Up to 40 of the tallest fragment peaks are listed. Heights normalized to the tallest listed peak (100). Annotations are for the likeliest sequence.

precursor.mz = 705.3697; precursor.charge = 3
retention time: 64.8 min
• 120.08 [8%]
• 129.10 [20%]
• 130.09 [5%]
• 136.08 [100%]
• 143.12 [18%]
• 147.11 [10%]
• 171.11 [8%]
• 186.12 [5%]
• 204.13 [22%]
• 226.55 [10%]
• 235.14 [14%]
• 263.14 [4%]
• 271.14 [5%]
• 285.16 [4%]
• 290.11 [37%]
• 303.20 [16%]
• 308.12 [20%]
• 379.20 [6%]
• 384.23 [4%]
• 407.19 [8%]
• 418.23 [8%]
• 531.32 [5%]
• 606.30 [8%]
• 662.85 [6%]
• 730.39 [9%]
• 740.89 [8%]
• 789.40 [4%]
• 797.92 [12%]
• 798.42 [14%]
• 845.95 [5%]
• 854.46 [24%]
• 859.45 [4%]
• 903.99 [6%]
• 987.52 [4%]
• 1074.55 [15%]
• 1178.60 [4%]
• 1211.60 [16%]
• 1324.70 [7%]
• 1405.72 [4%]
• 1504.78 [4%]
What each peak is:
147.11 y1
204.13 y2
303.20 y3
418.23 y4
531.32 y5
859.45 y8
987.52 y9
1074.55 y10
1211.60 y11
1324.70 y12
662.85 y12++
740.89 y14++
797.92 y15++
854.46 y16++
903.99 y17++
308.12 b3
407.19 b4
129.10 y1-H2O
130.09 y1-NH3
186.12 y2-H2O
789.40 y15-NH3++
845.95 y16-NH3++
290.11 b3-H2O
379.20 a4
235.14 YV-CO internal
263.14 YV internal
271.14 NGV internal
285.16 LNG internal
384.23 VLNG internal
136.08 immonium Y
798.42 y15++ iso1
Putative IDs:
  GSYVLNGVLHSQEAQLDVGK - 0.99
Formula: C92H148N26O31; Protein's organism: Fervidobacterium pennivorans; Precursor neutral mass: 2113.087 Da; Residues the ladder does not order: G1-Y3, G7-V8, E13-Q15

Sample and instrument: The specimen is from Fervidobacterium pennivorans DSM 9078. The sample: strain: DSM 9078; genome: CP003260. The proteins underwent trypsin digestion. The instrument used was Orbitrap Exploris 480.